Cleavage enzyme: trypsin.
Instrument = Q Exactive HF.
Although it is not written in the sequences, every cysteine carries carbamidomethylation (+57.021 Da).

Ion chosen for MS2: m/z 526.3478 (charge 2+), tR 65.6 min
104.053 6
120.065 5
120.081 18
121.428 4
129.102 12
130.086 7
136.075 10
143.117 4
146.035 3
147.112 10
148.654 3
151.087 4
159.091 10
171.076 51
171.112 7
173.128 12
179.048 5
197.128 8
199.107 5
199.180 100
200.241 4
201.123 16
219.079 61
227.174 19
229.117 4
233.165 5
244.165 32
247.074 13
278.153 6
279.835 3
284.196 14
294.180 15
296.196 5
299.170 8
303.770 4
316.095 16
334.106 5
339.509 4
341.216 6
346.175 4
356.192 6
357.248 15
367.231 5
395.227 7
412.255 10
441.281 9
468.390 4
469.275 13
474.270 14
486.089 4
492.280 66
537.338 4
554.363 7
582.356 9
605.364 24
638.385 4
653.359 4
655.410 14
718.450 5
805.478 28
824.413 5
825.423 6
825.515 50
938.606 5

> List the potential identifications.
LIGLQGILPK
ID confidence: high, 99%

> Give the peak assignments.
129.102 y1-H2O
130.086 y1-NH3
147.112 y1
199.180 a2
227.174 b2
244.165 y2
284.196 b3
299.170 internal GLQ
356.192 internal GLQG
357.248 y3
412.255 internal IGLQ
554.363 a6
582.356 b6
638.385 y6-NH3
655.410 y6
825.515 y8
938.606 y9
Looks chimeric with: DMSIIPTFK/2 at m/z 526.28, with b2 247.074, y2 294.180, b3 334.106, y3 395.227, y4 492.280, y5 605.364, y6 718.450, y7 805.478